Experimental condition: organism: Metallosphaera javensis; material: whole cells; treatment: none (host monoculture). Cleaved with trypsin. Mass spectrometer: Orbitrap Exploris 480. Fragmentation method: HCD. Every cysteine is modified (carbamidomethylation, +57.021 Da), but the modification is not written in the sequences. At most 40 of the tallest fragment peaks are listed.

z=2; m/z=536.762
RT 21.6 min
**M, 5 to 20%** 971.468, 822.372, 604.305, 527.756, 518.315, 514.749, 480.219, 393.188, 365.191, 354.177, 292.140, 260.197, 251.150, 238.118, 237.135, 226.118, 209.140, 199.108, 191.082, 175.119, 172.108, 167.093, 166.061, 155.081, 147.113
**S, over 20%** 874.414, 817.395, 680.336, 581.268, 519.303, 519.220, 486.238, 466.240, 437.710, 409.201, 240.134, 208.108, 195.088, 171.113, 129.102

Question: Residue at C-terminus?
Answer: R = arginine.

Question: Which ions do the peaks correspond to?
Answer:
155.081 → internal PG
167.093 → internal GH-CO
171.113 → a2+
175.119 → y1+
195.088 → internal GH
199.108 → b2+
209.140 → internal HV-CO
237.135 → internal HV
238.118 → b3-H2O+
292.140 → internal PGH
365.191 → a4+
393.188 → b4+
409.201 → y7++
437.710 → y8++
466.240 → y4+
486.238 → y9++
527.756 → precursor-H2O++
581.268 → y5+
680.336 → y6+
817.395 → y7+
874.414 → y8+
971.468 → y9+

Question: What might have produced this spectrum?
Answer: TPGHVDFSGR (firm)

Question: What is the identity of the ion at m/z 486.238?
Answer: m/z: 486.238 | Ion: y9++ | Description: the last 9 residues (PGHVDFSGR), charge 2+

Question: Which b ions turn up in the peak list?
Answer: b2 and b4.